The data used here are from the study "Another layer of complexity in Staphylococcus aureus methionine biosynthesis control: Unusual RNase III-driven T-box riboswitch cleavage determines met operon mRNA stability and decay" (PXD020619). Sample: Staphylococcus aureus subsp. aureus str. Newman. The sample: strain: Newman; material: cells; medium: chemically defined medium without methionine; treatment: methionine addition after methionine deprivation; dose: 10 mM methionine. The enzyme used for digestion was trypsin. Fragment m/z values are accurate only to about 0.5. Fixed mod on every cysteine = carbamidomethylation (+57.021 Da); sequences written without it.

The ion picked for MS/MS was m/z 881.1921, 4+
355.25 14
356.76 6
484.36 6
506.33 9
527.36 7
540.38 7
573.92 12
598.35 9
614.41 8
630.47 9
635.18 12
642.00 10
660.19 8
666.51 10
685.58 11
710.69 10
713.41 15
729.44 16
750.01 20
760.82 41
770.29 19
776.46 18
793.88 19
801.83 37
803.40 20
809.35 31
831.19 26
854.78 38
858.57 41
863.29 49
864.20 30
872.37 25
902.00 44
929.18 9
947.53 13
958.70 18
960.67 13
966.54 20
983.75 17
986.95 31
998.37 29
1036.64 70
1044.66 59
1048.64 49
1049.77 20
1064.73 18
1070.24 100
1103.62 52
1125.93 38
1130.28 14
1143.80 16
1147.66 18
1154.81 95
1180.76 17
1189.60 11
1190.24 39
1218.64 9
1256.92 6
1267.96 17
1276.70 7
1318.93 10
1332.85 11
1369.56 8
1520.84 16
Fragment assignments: 484.36 y3, 573.92 y9(2+), 630.47 y10(2+), 958.70 y16(2+), 986.95 y17(2+), 1154.81 y20(2+), 770.29 y20(3+), 1190.24 y21(2+), 1332.85 y24(2+), 998.37 y27(3+), 1036.64 y28(3+), 858.57 b8, 1143.80 b11, 960.67 b19(2+), 1044.66 b10 or y18(2+)
Candidate: EALTDDNVEGVAGYDGLSLSQQIPLSEHVYK(+8)R(+10)
Match confidence: 99%
Other candidates: -
Modified residues: a heavy SILAC label on K31 and a heavy SILAC label on R32; Error: -1.4 ppm; Intensity explained: 32%; Bond coverage: 11 of 31; Protein match: D-lactate dehydrogenase (NWMN_2459, A0A0H3KAJ0); Taxon: Staphylococcus aureus